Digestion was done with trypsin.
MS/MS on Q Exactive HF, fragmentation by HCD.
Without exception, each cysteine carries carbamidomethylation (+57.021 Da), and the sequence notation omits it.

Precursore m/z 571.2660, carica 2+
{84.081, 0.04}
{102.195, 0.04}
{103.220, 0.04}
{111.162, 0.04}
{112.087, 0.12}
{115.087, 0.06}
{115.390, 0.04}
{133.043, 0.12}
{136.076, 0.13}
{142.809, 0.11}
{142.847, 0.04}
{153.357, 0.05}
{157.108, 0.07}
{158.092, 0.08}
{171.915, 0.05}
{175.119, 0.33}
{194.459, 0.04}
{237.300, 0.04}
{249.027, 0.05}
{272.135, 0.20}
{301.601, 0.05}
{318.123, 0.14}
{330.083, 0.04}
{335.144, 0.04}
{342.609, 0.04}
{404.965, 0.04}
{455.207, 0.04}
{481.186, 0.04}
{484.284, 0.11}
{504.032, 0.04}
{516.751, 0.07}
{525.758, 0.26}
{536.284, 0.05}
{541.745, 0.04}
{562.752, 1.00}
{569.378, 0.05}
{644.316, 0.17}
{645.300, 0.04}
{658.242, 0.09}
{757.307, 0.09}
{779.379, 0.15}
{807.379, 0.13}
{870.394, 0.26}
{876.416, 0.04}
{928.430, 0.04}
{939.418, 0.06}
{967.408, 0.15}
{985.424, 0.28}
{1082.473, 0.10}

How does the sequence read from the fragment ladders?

The precursor's neutral mass is 1140.517 Da, given m/z 571.2660 and charge 2+.

y ladder, starting at 19.018 for water plus a proton, read from the C-terminus:
y1 175.119: +156.101 = R
y2 335.144: +160.025 = C(+57.02)
y4 658.242: +323.098 = tentatively C(+57.02) + Y, order unknown
y5 757.307: +99.065 = V
y6 870.394: +113.087 = L/I
y7 985.424: +115.030 = D
Taking the last y ion from MH+ leaves 156.10 = R

Starting from a proton (1.007), the b series reads from the N-terminus:
b2 272.135: +271.128 = tentatively D + R, order unknown
b4 484.284: +212.149 = tentatively L/I + V, order unknown
b5 644.316: +160.032 = C(+57.02)
b6 807.379: +163.063 = Y
b7 967.408: +160.029 = C(+57.02)
Gap between the last b ion and the whole peptide (MH+, less water): 156.11 = R

Peptide match RDLVCYCR; calc. mass 1140.517 Da. Telling L from I takes more than these masses.

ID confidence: 0.99
Fragment matches:
y1 +R	175.119
y2 +C	335.144
y4 +CY	658.242
y5 +V	757.307
y6 +L	870.394
y7 +D	985.424
b2 +RD	272.135
b4 +LV	484.284
b5 +C	644.316
b6 +Y	807.379
b7 +C	967.408
y1-H2O	157.108
y1-NH3	158.092
y2-NH3	318.123
y3-NH3	481.186
a6	779.379
a7	939.418
p-NH3++	562.752
imm R-NH3	112.087
imm C(cam)	133.043
imm Y	136.076